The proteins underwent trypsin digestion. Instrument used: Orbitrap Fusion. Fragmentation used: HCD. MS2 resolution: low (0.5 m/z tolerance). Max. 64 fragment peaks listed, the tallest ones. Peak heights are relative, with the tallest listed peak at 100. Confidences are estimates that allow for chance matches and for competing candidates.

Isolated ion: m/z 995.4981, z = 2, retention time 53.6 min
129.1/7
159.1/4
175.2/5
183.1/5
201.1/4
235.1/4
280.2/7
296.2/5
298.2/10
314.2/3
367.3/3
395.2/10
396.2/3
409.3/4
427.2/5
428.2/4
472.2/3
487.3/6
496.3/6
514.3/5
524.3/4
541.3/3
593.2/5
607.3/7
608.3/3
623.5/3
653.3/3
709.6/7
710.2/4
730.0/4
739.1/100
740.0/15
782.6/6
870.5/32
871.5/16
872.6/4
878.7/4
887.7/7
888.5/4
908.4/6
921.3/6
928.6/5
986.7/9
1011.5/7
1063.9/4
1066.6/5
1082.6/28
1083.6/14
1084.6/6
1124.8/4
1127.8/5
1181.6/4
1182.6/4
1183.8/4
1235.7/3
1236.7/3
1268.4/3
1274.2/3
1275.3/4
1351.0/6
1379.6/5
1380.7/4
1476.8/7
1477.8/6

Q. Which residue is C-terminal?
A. Arginine [R].

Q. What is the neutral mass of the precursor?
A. 1988.982 Da, the result of (m/z minus 1.00728) times 2.

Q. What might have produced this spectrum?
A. ESPLSPPTVPDPGGATPGSAR
Estimated confidence: 0.99

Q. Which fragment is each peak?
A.
mz,ion
739.1,y16++
870.5,y10
1082.6,y12
871.5,y10 13C
1083.6,y12 13C
986.7,p-H2O++
887.7,y19++
1476.8,y16
1477.8,y16 13C
496.3,b5-H2O
908.4,b9
487.3,y5
427.2,b4
514.3,b5
175.2,y1
296.2,b3-H2O
1379.6,y15
1380.7,y15 13C
1181.6,y13
409.3,b4-H2O
314.2,b3

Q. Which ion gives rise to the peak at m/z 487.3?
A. The ion observed at m/z 487.3 is y5. It represents the last 5 residues (PGSAR), charge 1+.

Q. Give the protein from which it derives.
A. Centrosomal protein of 170 kDa protein B (Cep170b, Q80U49), residues 977 to 997.

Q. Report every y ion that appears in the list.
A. y1, y5, y10, y12, y13, y15, y16 and y19.